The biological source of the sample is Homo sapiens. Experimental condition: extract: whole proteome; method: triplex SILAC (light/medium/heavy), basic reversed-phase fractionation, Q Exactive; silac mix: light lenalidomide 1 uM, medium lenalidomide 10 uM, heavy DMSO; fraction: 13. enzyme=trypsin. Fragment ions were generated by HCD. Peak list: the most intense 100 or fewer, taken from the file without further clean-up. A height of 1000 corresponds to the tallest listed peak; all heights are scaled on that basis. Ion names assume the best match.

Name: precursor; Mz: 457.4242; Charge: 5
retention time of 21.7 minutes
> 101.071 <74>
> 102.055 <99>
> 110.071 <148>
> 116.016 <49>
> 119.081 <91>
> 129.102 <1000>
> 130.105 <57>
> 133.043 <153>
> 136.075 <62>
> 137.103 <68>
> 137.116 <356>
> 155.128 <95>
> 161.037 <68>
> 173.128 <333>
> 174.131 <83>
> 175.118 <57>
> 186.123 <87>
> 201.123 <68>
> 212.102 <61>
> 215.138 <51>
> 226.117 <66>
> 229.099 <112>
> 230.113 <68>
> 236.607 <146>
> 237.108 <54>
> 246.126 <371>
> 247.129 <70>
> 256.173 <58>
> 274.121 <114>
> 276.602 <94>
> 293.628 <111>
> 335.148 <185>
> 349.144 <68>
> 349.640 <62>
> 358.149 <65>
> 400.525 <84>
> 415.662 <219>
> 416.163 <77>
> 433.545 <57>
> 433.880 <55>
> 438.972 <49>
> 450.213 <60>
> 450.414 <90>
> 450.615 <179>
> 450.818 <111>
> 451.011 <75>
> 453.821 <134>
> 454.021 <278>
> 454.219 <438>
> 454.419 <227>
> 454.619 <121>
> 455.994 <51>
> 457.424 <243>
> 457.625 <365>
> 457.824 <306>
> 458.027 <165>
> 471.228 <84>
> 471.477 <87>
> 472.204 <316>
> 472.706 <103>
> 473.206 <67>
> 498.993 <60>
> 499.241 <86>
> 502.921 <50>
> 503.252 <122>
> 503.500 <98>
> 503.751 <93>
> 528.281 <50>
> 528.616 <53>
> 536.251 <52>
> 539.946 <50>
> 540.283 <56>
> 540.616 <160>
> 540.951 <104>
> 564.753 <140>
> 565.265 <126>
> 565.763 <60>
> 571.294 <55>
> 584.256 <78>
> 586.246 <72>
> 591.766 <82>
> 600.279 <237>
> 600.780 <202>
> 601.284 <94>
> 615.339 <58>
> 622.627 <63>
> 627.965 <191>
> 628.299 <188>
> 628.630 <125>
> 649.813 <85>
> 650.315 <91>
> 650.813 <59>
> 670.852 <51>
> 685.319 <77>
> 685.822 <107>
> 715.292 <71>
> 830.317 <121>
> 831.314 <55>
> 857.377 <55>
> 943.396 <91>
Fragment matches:
y1+ +R: 175.118
y2+ +C(cam): 335.148
y3+ +H: 472.204
y3++: 236.607
y4+ +N: 586.246
y4++: 293.628
y5+ +E: 715.292
y5++: 358.149
y6+ +D: 830.317
y6++: 415.662
y7+ +L: 943.396
y8++ +K: 536.251
y10++ +AG: 600.279
y10+++: 400.525
y11++ +V: 649.813
y11+++: 433.545
y16+++: 627.965
b2+ +C(cam)I: 274.121
b7+: 857.377
b12++: 670.852
b17+++: 650.315
y5-H2O++: 349.144
y10-NH3++: 591.766
a1+: 133.043
a2+: 246.126
precursor-H2O^5: 453.821
precursor-NH3^5: 454.021
precursor^5: 457.424
immonium E: 102.055
immonium H: 110.071
y3++ M+1: 237.108
a2+ M+1: 247.129
y6++ M+1: 416.163
y11+++ M+1: 433.880
precursor-NH3^5 M+1: 454.219
precursor-NH3^5 M+2: 454.419
precursor-NH3^5 M+3: 454.619
precursor^5 M+1: 457.625
precursor^5 M+2: 457.824
precursor^5 M+3: 458.027
y3+ M+1: 473.206
y10++ M+1: 600.780
y10++ M+2: 601.284
y16+++ M+1: 628.299
y16+++ M+2: 628.630
y6+ M+1: 831.314
Ranking:
- C(cam)IKPNEDKVAGKLDENHC(cam)R (0.99)
PTMs: carbamidomethylation on C1 and carbamidomethylation on C18
Formula: C93H155N31O32S2
Calculated mass: 2282.0896 Da
Error: -2.2 ppm
Intensity explained: 54%
Cleavages seen: 13 of 18
Protein's organism: Homo sapiens
Observed mass: 2282.085 Da
Order taken from the database: C1-I2, P4-D7, A10-G11